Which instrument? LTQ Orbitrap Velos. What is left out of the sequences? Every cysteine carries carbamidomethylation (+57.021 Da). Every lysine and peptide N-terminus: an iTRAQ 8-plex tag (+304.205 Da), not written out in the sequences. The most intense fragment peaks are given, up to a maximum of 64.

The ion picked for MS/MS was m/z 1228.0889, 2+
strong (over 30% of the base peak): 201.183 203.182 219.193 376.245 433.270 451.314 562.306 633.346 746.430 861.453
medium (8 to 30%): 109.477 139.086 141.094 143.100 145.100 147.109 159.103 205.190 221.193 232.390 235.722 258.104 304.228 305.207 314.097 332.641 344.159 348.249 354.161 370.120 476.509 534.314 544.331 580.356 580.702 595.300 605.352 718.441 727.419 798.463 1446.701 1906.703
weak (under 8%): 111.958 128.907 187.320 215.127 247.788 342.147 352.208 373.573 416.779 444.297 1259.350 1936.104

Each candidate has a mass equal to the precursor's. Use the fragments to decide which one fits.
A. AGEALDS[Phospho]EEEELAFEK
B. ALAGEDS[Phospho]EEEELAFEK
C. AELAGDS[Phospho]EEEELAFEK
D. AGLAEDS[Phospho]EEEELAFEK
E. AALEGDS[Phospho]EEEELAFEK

A. Matches (b and y ions) = 10 for A, 7 for B, 7 for C, 8 for D and 7 for E.

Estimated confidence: very high
Peak identities:
258.10	int GEA
305.21	whole tag
348.25	a1
376.25	b1
433.27	b2
451.31	y1
534.31	a3
562.31	b3
580.36	y2
605.35	a4
633.35	b4
718.44	a5
727.42	y3
746.43	b5
798.46	y4
861.45	b6